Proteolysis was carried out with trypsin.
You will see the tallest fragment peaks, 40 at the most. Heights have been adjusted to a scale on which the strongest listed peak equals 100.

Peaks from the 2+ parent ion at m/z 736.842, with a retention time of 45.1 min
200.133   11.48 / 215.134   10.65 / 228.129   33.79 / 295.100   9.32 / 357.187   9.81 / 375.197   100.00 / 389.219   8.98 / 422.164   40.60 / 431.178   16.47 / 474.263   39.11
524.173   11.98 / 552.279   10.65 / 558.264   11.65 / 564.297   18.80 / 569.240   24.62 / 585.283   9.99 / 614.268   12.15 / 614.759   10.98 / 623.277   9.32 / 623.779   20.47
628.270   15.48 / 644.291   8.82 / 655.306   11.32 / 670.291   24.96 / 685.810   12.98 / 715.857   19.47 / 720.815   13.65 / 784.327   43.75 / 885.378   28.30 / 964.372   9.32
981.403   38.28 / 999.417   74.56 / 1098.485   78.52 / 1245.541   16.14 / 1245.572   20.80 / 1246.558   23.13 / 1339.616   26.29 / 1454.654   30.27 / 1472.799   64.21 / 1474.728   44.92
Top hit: NLFVNTNTFDC(cam)K
Est. probability: 0.99
Chemical formula: C64H97N17O21S
Calculated mass: 1471.6766 Da
Cleavages seen: 8 of 11
Order not fixed by the main ion series: N1-L2, D10-K12
Marked peaks: 422.16 y(3); 569.24 y(4); 670.29 y(5); 784.33 y(6); 885.38 y(7); 999.42 y(8); 1098.49 y(9); 1245.57 y(10); 623.28 y(10)²⁺; 375.20 b(3); 474.26 b(4); 981.40 y(8)-H2O; 614.27 y(10)-H2O²⁺; 614.76 y(10)-NH3²⁺; 357.19 b(3)-H2O